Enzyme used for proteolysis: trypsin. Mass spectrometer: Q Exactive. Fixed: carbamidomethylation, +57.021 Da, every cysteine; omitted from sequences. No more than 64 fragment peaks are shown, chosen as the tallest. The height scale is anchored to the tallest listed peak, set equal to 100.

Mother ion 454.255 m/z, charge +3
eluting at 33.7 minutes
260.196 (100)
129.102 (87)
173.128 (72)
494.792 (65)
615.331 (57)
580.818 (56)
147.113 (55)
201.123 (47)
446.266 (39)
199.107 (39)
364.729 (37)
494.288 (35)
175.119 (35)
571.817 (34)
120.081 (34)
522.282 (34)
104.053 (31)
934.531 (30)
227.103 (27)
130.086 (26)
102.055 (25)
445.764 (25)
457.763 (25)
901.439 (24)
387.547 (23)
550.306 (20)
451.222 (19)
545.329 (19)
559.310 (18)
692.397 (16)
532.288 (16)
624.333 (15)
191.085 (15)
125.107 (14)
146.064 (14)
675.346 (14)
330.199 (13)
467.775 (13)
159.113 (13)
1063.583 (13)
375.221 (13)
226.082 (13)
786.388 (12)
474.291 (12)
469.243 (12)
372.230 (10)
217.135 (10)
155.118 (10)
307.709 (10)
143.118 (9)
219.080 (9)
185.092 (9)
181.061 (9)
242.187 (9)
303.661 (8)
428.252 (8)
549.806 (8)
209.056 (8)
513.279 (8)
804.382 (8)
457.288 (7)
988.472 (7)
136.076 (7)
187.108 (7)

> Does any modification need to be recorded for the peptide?
Nope.

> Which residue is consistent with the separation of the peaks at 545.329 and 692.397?
The peaks are 147.068 apart, matching phenylalanine (F) with residue mass 147.068.

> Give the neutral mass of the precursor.
Mass (neutral) 1359.743 Da, computed as (m/z − 1.00728) × 3.

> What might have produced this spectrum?
LSPEGGKFAVDLK (confidence 99%)

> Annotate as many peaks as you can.
102.055 → Imm-E
120.081 → Imm-F
129.102 → y1-H2O
130.086 → y1-NH3
147.113 → y1
173.128 → a2
185.092 → internal-SP
199.107 → internal-PE-CO
201.123 → b2
227.103 → internal-PE
242.187 → y2-H2O
260.196 → y2
375.221 → y3
387.547 → y11+++
467.775 → y9++
469.243 → internal-PEGGK
474.291 → y4
532.288 → y10++
545.329 → y5
571.817 → y11-H2O++
580.818 → y11++
615.331 → y12-H2O++
624.333 → y12++
692.397 → y6
934.531 → y9
1063.583 → y10